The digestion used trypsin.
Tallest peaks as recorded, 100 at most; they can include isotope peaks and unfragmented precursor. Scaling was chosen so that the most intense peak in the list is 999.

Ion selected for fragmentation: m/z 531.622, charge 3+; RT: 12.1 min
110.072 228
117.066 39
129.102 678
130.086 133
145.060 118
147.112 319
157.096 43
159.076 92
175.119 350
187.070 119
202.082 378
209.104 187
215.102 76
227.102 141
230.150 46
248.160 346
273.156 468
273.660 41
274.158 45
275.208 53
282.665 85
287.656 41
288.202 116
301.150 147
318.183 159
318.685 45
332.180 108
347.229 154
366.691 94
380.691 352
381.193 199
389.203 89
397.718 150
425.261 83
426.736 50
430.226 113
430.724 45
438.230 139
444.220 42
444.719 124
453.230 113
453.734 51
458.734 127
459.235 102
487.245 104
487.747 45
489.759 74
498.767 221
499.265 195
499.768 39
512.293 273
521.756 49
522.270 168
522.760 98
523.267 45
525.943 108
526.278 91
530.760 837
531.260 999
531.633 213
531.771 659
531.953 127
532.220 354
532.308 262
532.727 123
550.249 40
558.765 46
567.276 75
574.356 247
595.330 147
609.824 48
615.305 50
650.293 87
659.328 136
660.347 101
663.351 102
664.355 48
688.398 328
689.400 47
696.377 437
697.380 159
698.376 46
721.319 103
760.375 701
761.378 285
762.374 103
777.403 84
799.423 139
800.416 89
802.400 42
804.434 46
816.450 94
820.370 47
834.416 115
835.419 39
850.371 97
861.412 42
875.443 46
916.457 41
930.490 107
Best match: HAKPSAANQNGGIVTK - 99%
Intensity explained: 36%; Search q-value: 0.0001
Fragment assignments:
147.112,y1
248.160,y2
347.229,y3
574.356,y6
688.398,y7
816.450,y8
930.490,y9
209.104,b2
663.351,b7
332.180,b7²⁺
777.403,b8
389.203,b8²⁺
453.230,b9²⁺
567.276,b12²⁺
129.102,y1-H2O
130.086,y1-NH3
230.150,y2-H2O
799.423,y8-NH3
287.656,b6-H2O²⁺
760.375,b8-NH3
380.691,b8-NH3²⁺
444.220,b9-H2O²⁺
444.719,b9-NH3²⁺
558.765,b12-NH3²⁺
615.305,b13-NH3²⁺
525.943,prec-NH3³⁺
110.072,H immonium
381.193,b8-NH3²⁺ 13C
453.734,b9²⁺ 13C
526.278,prec-NH3³⁺ 13C
664.355,b7 13C
689.400,y7 13C
761.378,b8-NH3 13C
Further peaks fit a co-eluting peptide: SGGVTM[+15.9949]SHLR, 2+, precursor 530.76. Ions: b2 145.060, y1 175.119, b3 202.082, y2 288.202, b4 301.150, y3 425.261, y4 512.293, y5 659.328